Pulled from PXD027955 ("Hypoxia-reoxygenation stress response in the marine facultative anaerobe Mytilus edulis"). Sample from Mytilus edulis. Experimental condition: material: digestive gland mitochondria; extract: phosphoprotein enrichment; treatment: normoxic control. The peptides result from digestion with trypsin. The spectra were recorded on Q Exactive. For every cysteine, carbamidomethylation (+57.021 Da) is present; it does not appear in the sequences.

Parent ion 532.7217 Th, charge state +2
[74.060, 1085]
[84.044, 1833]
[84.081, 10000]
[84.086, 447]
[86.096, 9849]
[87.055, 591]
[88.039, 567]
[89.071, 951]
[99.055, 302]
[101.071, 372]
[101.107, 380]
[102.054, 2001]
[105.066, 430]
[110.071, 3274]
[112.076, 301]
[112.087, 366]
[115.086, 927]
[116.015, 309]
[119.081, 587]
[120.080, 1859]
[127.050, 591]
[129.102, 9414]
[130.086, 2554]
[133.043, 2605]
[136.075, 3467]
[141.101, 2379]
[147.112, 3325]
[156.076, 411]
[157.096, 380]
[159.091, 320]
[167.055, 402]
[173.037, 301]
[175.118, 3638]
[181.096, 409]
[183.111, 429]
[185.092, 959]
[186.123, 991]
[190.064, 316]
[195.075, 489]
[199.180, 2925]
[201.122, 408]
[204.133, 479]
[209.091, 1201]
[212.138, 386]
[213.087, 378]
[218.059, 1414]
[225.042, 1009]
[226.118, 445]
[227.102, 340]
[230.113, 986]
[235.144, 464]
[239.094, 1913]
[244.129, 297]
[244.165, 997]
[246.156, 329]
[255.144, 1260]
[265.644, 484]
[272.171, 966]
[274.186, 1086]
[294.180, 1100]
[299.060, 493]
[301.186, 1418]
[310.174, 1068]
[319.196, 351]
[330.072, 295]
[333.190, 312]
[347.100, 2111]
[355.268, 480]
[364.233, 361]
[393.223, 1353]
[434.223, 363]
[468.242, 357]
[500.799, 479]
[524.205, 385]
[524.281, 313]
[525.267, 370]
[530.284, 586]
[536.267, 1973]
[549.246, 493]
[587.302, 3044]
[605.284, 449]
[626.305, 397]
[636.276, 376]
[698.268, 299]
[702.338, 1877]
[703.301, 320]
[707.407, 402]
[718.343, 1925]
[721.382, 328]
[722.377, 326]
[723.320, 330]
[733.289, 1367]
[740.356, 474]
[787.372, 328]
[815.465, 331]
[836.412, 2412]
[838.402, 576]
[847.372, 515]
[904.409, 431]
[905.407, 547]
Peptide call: CGEMGHFAR (confidence 99%)
Mods: only the fixed ones | Elemental formula: C43H65N15O13S2 | Calculated monoisotopic mass: 1063.4328 Da | Precursor error: -3.7 ppm | Share of listed intensity explained: 23% | Bond coverage: 8 of 8
What each peak is:
175.118,y1 +R
246.156,y2 +A
393.223,y3 +F
530.284,y4 +H
265.644,y4 2+
587.302,y5 +G
718.343,y6 +M
904.409,y8 +GE
218.059,b2 +CG
347.100,b3 +E
133.043,a1
190.064,a2
524.205,prec-NH3 2+
84.044,imm E-H2O
102.054,imm E
110.071,imm H
112.087,imm R-NH3
120.080,imm F